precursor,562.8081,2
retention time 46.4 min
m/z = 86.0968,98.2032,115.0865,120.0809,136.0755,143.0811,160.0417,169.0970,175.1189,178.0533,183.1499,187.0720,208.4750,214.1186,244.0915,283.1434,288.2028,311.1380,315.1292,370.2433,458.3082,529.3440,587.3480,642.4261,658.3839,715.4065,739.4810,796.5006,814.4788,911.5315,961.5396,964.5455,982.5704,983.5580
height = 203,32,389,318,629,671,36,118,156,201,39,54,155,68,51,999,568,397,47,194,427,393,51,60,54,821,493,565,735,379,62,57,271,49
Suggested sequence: YFVGAALDLR
Confidence: 0.99
PTMs: none; Calculated monoisotopic mass: 1123.6026 Da; Mass error: -0.8 ppm; Bonds covered: 7 of 9; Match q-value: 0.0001; From protein: DUF885 domain-containing protein (RAM_11845, A0A9R0U7N8); Protein's organism: Amycolatopsis mediterranei; Residues the ladder does not order: A6-D8
Ion assignments: 175.1189 [y1]; 288.2028 [y2]; 587.3480 [y5]; 658.3839 [y6]; 715.4065 [y7]; 814.4788 [y8]; 961.5396 [y9]; 311.1380 [b2]; 283.1434 [a2]; 86.0968 [L/I immonium]; 120.0809 [F immonium]; 136.0755 [Y immonium]
Apparently also in the isolation window: AAADGPLAGILR (2+), giving 143.0811 [b2]; 214.1186 [b3]; 458.3082 [y4]; 529.3440 [y5]; 642.4261 [y6]; 739.4810 [y7]; 796.5006 [y8]; 911.5315 [y9]; 982.5704 [y10]

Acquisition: This sample is of Amycolatopsis mediterranei S699 origin. Experimental condition: material: cells. Protein digestion was performed with trypsin. Note that the instrument was Q Exactive.